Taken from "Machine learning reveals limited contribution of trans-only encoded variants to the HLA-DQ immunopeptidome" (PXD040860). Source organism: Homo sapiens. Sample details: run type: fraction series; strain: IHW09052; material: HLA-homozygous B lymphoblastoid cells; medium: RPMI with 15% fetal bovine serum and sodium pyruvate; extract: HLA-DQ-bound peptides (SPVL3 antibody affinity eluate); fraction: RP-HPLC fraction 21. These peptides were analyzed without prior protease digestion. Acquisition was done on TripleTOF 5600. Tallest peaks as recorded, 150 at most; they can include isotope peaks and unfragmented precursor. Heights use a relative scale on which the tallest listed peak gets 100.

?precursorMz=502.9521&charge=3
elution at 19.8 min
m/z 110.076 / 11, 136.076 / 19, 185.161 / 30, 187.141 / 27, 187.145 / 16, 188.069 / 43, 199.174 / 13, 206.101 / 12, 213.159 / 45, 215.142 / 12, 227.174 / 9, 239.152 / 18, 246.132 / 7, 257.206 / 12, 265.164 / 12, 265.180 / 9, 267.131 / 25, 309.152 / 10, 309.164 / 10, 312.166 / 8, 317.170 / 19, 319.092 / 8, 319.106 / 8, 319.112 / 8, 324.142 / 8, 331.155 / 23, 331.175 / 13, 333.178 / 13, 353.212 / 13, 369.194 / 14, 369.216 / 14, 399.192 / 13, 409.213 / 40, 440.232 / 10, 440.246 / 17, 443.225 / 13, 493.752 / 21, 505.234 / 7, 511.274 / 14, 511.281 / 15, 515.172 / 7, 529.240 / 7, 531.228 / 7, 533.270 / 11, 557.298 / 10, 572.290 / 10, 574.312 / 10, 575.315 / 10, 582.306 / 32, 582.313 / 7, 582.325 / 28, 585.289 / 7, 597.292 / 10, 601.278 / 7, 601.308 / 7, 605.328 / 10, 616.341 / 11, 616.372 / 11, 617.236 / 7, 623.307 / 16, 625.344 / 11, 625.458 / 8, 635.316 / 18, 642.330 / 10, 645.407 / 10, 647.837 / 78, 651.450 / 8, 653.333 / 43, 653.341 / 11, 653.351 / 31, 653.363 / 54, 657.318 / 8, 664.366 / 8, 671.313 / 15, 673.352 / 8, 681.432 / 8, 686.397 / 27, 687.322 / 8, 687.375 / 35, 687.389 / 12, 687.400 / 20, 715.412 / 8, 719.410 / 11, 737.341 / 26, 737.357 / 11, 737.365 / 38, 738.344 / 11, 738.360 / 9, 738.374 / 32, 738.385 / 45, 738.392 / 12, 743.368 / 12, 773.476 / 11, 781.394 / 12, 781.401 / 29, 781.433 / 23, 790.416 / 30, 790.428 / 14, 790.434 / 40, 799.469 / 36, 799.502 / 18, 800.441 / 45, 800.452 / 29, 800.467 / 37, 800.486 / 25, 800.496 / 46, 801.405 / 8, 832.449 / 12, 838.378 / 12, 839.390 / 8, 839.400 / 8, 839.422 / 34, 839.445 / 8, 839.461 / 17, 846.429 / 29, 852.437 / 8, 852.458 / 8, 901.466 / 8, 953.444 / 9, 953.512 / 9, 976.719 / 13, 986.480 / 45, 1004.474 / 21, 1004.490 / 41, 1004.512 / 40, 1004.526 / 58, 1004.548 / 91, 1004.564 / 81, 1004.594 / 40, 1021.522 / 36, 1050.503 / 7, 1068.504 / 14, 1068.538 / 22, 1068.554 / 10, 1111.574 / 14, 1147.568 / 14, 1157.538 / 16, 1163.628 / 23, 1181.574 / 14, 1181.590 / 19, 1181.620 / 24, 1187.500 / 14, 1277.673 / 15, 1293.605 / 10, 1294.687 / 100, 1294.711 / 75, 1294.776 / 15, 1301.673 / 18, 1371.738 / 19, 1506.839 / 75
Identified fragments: 185.161 a2, 213.159 b2, 369.194 y3, 440.232 y4, 511.274 y5, 582.306 y6, 647.837 y13^2+, 653.351 y7, 781.401 y8, 852.437 y9, 1050.503 y11-H2O, 1068.504 y11, 1181.590 y12, 1277.673 y13-NH3, 1294.687 y13
Rank 1: LVLLDTAQAAAAGHR 99%
Mods: none; Molecular formula: C65H111N21O20; Error: +2.0 ppm; Intensity explained: 14%; Bonds covered: 10 of 14; Protein: Lysosomal alpha-mannosidase (MAN2B1, O00754); Protein's organism: Homo sapiens; Neutral mass: 1505.834 Da; Order not fixed by the main ion series: L1-V2, D5-T6, G13-R15